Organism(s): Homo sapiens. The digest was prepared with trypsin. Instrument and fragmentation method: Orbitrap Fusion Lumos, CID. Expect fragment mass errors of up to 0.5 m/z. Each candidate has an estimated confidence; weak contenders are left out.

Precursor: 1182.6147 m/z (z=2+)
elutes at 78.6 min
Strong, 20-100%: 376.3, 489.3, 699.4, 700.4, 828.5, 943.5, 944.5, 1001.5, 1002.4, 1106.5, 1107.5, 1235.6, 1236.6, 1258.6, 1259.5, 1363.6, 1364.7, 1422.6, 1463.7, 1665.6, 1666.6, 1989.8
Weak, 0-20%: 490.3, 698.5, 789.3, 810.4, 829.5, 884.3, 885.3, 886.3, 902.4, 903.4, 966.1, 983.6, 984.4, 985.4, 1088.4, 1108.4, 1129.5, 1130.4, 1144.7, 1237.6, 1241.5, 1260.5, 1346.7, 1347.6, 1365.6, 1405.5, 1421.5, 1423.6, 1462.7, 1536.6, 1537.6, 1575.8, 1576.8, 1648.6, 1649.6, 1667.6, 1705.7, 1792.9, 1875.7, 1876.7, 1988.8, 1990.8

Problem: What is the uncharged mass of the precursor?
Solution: M = (m/z − 1.00728) × 2 = 2363.215 Da.

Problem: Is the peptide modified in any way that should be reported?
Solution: Affirmative: a TMT 6/10/11-plex tag on K18.

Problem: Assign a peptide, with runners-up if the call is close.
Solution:
  NVDMLSELVQEYDEPILK[TMT6plex] (0.99)

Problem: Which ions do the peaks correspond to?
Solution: y1 376.3; y2 489.3; y2+i 490.3; y4 699.4; y4+i 700.4; b7 789.3; y5-H2O 810.4; y5 828.5; y5+i 829.5; b8-H2O 884.3; b8-NH3 885.3; b8-NH3+i 886.3; b8 902.4; b8+i 903.4; y6 943.5; b9-H2O 983.6; b9-NH3 984.4; b9 1001.5; b9+i 1002.4; y7 1106.5; b10 1129.5; b10+i 1130.4; y8 1235.6; b11-NH3 1241.5; b11 1258.6; y9-NH3 1346.7; y9-NH3+i 1347.6; y9 1363.6; b12 1421.5; y10 1462.7; b13 1536.6; y11 1575.8; b14 1665.6; b16 1875.7; b17 1988.8